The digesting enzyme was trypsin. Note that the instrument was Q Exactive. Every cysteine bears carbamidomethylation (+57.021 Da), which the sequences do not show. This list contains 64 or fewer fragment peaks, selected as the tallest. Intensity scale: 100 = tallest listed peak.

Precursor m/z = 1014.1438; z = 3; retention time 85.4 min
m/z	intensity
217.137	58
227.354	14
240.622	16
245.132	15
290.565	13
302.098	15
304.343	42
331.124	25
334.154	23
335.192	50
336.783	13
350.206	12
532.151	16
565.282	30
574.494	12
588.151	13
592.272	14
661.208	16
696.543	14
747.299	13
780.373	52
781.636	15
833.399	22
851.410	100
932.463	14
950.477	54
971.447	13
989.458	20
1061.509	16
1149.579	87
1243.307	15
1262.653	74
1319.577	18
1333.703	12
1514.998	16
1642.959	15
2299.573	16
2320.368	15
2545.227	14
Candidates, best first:
1. MLGKDEESVSDQMNDVLAQVATNTETSK, 90%
PTMs: none; Chemical formula: C123H206N34O51S2; Calculated monoisotopic mass: 3039.4013 Da; Explained intensity: 64%; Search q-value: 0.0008; Observed mass: 3039.410 Da; Order not shown by the fragments: M1-L2, G3-V9, S10-Q12, M13-V16, A18-Q19, T22-N23, T24-E25, T26-K28
Peak assignments: 217.14 = a2; 245.13 = b2; 331.12 = int. SDQ; 335.19 = y3; 565.28 = y5; 780.37 = y7; 833.40 = y8-H2O; 851.41 = y8; 932.46 = y9-H2O; 950.48 = y9; 971.45 = b9-H2O; 989.46 = b9; 1061.51 = y10-NH3; 1149.58 = y11; 1262.65 = y12; 1319.58 = b12